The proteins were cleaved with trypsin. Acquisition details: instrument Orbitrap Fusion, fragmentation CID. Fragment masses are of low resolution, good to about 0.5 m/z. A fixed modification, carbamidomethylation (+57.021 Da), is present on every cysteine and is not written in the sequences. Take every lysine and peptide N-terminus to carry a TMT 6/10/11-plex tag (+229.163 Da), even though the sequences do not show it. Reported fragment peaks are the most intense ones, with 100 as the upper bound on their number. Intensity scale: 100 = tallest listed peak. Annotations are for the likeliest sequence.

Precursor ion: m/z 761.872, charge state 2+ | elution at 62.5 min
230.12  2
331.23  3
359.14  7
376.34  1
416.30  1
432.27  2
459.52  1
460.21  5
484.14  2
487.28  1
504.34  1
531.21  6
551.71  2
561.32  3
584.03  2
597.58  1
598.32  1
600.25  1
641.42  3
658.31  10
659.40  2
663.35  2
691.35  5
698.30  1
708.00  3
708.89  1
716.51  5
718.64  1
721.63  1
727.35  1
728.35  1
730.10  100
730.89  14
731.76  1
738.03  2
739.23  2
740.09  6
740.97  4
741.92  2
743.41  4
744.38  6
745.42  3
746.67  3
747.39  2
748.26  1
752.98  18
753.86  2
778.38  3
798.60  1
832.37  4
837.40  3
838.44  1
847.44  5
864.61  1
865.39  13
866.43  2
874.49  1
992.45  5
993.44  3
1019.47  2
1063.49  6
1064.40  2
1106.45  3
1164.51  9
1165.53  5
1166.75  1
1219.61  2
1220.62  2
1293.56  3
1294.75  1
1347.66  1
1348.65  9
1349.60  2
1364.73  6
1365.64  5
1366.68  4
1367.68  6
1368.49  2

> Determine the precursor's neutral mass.
A neutral mass of 1521.729 Da follows from (m/z − 1.00728) × 2.

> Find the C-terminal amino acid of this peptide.
Arginine [R].

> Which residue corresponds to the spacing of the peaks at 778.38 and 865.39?
The two peaks differ by 87.01; this matches serine (S), residue mass 87.03.

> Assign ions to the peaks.
561.32 y5; 658.31 y6; 832.37 y8; 992.45 y9; 1063.49 y10; 1164.51 y11; 359.14 b1; 460.21 b2; 531.21 b3; 691.35 b4; 778.38 b5; 865.39 b6; 1019.47 b8; 1106.45 b9; 1219.61 b10; 1348.65 b11; 847.44 b6-H2O; 331.23 a1; 432.27 a2; 837.40 a6; 752.98 precursor-H2O++; 659.40 y6 isotope; 866.43 b6 isotope; 993.44 y9 isotope; 1064.40 y10 isotope; 1165.53 y11 isotope; 1220.62 b10 isotope; 1349.60 b11 isotope

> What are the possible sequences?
{"ETACSSPGSIER": "firm"}

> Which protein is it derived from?
Interleukin-1 receptor-associated kinase-like 2 (IRAK2, O43187), residues 241 to 252.